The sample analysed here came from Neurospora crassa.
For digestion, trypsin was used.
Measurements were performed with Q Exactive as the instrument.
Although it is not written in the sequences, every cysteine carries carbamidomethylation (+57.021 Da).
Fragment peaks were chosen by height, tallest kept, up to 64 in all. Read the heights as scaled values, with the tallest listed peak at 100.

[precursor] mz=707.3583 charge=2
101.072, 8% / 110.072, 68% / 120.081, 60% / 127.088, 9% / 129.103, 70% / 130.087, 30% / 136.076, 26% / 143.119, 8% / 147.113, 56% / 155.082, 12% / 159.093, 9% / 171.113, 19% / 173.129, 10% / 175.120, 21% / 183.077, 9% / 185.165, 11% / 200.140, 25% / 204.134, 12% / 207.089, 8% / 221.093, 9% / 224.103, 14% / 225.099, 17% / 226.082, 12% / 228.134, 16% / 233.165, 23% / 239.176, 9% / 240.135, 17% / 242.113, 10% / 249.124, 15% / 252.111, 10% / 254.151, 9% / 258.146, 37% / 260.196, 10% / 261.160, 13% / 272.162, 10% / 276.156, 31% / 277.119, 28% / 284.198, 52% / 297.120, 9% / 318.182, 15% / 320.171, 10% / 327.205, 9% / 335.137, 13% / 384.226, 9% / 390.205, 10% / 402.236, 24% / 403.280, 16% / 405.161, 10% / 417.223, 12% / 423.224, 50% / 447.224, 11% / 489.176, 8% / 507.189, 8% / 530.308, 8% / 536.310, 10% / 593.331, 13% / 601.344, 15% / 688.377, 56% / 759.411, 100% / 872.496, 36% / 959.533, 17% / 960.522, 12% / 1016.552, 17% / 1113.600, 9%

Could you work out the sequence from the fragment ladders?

Precursor at m/z 707.3583 and 2+, hence neutral mass 1412.702 Da.

Reading the y ions from the C-terminus, with water plus a proton (19.018) as the start:
y1 175.120: +156.102 = R
y? 417.223: +242.103 = perhaps N + Q (order unknown)
y? 530.308: +113.085 = L/I
y? 601.344: +71.036 = A
y? 688.377: +87.033 = S
y? 759.411: +71.034 = A
y? 872.496: +113.085 = L/I
y? 959.533: +87.037 = S
y? 1016.552: +57.019 = G
y? 1113.600: +97.048 = P
Interval from the last y ion to the full peptide (MH+): 300.11 = perhaps H + Y, or N + W (order unknown)

Result: [300.11 Da]PGSLASAL[242.103 Da]R, incomplete where a mass is shown. Leu and Ile weigh the same, so both are written L.

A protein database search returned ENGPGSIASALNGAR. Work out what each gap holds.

Gap 300.11 -> ENG (300.107)
Gap 242.103 -> NGA (242.102)
The whole peptide comes to 1412.701 Da, against 1412.702 measured.

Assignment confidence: very strong, 99%
Interpreted peaks: 175.120 y1, 224.103 int(PGS-H2O), 226.082 b2-H2O, 240.135 int(GSI-H2O), 242.113 int(PGS), 254.151 int(SIA-H2O), 258.146 int(GSI), 272.162 int(SIA), 417.223 y4, 530.308 y5, 601.344 y6, 688.377 y7, 759.411 y8, 872.496 y9, 959.533 y10, 1016.552 y11, 1113.600 y12